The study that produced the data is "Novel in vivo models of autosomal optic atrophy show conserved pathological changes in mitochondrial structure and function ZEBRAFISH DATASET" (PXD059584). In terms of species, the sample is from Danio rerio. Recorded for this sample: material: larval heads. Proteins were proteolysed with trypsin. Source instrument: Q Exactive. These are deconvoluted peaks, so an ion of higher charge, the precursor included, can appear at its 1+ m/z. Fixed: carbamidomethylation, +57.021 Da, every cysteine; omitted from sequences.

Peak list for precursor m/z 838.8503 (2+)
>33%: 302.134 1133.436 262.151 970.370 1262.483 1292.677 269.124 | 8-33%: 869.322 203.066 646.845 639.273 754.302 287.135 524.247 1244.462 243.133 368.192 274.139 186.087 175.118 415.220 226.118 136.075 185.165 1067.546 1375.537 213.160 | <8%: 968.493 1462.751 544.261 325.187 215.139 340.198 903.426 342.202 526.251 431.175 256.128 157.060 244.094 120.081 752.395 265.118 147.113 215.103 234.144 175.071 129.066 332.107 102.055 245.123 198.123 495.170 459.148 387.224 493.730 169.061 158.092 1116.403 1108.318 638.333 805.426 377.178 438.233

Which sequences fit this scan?
SDVLEYTDDDFDSR
How sure: 99%

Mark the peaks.
mz,ion
102.055,immonium E
120.081,immonium F
136.075,immonium Y
158.092,y1-NH3+
175.071,a2+
175.118,y1+
185.165,VL-CO internal
203.066,b2+
213.160,VL internal
215.103,DV internal
215.139,LE-CO internal
243.133,LE internal
245.123,y2-NH3+
262.151,y2+
265.118,YT internal
274.139,a3+
302.134,b3+
332.107,TDD internal
342.202,VLE internal
377.178,y3+
387.224,a4+
415.220,b4+
495.170,YTDD internal
524.247,y4+
526.251,b5-H2O+
544.261,b5+
639.273,y5+
754.302,y6+
869.322,y7+
970.370,y8+
1116.403,y9-NH3+
1133.436,y9+
1244.462,y10-H2O+
1262.483,y10+